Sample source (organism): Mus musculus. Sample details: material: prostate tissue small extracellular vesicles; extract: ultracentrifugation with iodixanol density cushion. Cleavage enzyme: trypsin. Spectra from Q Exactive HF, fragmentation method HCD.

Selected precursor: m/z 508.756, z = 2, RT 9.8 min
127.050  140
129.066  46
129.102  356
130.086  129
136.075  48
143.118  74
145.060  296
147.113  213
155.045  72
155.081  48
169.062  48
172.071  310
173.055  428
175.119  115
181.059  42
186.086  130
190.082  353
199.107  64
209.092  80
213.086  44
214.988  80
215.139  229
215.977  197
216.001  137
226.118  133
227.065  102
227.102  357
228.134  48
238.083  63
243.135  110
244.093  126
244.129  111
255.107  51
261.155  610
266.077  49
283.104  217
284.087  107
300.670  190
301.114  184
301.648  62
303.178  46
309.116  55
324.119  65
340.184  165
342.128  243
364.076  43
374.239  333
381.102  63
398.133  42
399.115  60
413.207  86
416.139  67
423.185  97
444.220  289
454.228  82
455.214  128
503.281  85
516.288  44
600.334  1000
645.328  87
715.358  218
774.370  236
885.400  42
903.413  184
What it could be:
  IEEENVQR	0.90
Formula: C41H69N13O17 | Explained intensity: 11% | Bond coverage: 6 of 7 | Protein match: Probasin (Pbsn, O08976) | Protein's organism: Mus musculus | Observed mass: 1015.497 Da | Peptide ends: one end was not made by the enzyme | Order taken from the database: N5-V6
Peaks accounted for:
127.050  140 <unassigned>
129.066  46 <unassigned>
129.102  356 <unassigned>
130.086  129 <unassigned>
136.075  48 <unassigned>
143.118  74 <unassigned>
145.060  296 <unassigned>
147.113  213 <unassigned>
155.045  72 <unassigned>
155.081  48 <unassigned>
169.062  48 <unassigned>
172.071  310 <unassigned>
173.055  428 <unassigned>
175.119  115 <y1>
181.059  42 <unassigned>
186.086  130 <unassigned>
190.082  353 <unassigned>
199.107  64 <unassigned>
209.092  80 <unassigned>
213.086  44 <unassigned>
214.988  80 <unassigned>
215.139  229 <a2>
215.977  197 <unassigned>
216.001  137 <unassigned>
226.118  133 <unassigned>
227.065  102 <unassigned>
227.102  357 <unassigned>
228.134  48 <unassigned>
238.083  63 <unassigned>
243.135  110 <b2>
244.093  126 <unassigned>
244.129  111 <unassigned>
255.107  51 <unassigned>
261.155  610 <unassigned>
266.077  49 <unassigned>
283.104  217 <unassigned>
284.087  107 <unassigned>
300.670  190 <unassigned>
301.114  184 <unassigned>
301.648  62 <unassigned>
303.178  46 <y2>
309.116  55 <unassigned>
324.119  65 <unassigned>
340.184  165 <unassigned>
342.128  243 <unassigned>
364.076  43 <unassigned>
374.239  333 <unassigned>
381.102  63 <unassigned>
398.133  42 <unassigned>
399.115  60 <unassigned>
413.207  86 <unassigned>
416.139  67 <unassigned>
423.185  97 <unassigned>
444.220  289 <unassigned>
454.228  82 <unassigned>
455.214  128 <unassigned>
503.281  85 <unassigned>
516.288  44 <y4>
600.334  1000 <unassigned>
645.328  87 <y5>
715.358  218 <unassigned>
774.370  236 <y6>
885.400  42 <y7-H2O>
903.413  184 <y7>